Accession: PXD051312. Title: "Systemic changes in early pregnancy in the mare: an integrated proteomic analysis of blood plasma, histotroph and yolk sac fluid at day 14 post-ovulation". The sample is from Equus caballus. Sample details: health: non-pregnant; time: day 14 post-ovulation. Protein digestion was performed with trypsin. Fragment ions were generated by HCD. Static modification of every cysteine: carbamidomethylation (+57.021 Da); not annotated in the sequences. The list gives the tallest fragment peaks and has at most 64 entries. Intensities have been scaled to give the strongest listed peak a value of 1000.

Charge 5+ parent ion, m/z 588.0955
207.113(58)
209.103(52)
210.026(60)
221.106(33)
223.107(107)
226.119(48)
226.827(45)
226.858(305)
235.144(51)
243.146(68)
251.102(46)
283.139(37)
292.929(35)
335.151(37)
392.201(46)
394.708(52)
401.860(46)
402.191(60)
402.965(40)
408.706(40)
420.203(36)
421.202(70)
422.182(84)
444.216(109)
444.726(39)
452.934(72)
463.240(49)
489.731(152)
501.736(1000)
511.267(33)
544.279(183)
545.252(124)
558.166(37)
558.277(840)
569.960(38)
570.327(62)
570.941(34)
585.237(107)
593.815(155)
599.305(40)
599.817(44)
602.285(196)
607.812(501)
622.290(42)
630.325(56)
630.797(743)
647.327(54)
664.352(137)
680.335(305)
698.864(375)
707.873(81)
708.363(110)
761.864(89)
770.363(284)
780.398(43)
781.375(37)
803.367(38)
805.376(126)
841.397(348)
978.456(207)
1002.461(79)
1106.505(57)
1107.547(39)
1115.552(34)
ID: AQHRHWADLVLSYVGPQHAGKYSCR (prob. 0.99)
Formula: C130H194N42O35S; Precursor error: -0.0 ppm; Share of listed intensity explained: 78%; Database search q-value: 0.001; Taxon: Equus caballus; Observed mass: 2935.441 Da; Order taken from the database: A1-H5, G20-K21, C24-R25
What each peak is:
501.736 b8^2
558.277 b9^2
630.797 y11^2
607.812 b10^2
698.864 b12-H2O^2
841.397 y7
680.335 y12^2
770.363 y6
978.456 y8
602.285 y10^2
489.731 y8^2
664.352 b11^2
805.376 y14^2
545.252 y9-NH3^2
444.216 b7^2
223.107 internal-SY-CO
585.237 y4
761.864 y13^2
422.182 y3
707.873 b12^2
1002.461 b8
421.202 y7^2
402.191 y10^3 isotope
1106.505 y9
630.325 b5
209.103 internal-HA
226.119 internal-PQ
251.102 internal-SY
401.860 y10^3
780.398 b13-H2O^2
622.290 y11-NH3^2
599.305 b10-NH3^2
408.706 b6^2
335.151 y2
283.139 internal-GPQ
1115.552 b9